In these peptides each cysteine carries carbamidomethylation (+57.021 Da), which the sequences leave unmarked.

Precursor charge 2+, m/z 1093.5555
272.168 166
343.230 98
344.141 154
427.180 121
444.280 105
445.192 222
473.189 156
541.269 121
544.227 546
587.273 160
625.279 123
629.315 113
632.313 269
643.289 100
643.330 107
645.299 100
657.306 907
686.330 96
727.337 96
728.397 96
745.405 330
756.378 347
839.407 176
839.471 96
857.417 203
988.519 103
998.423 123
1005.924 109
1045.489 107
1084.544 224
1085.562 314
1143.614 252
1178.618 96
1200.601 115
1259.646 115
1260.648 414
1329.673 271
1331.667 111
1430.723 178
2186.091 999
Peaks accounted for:
2186.091: precursor
657.306: b6
756.378: b7
745.405: y6
1329.673: y12
632.313: y5
1143.614: y10
1084.544: precursor-H2O++
445.192: a4
857.417: b8
1430.723: y13
839.407: b8-H2O
272.168: y2
473.189: b4
344.141: int DDI
629.315: a6
Matches:
1. IEDDIAVTADGVELLTCVPR | 0.90
Modifications: only the fixed ones
Calculated mass: 2185.0936 Da
Precursor mass error: +1.3 ppm
Matched intensity: 58%
Order taken from the database: I1-D4, I5-A6, A9-D10, G11-L14, T16-V18, P19-R20

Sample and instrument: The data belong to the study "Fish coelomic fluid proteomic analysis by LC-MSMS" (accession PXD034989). Protein digestion was performed with trypsin. Measurements were performed with timsTOF Pro as the instrument.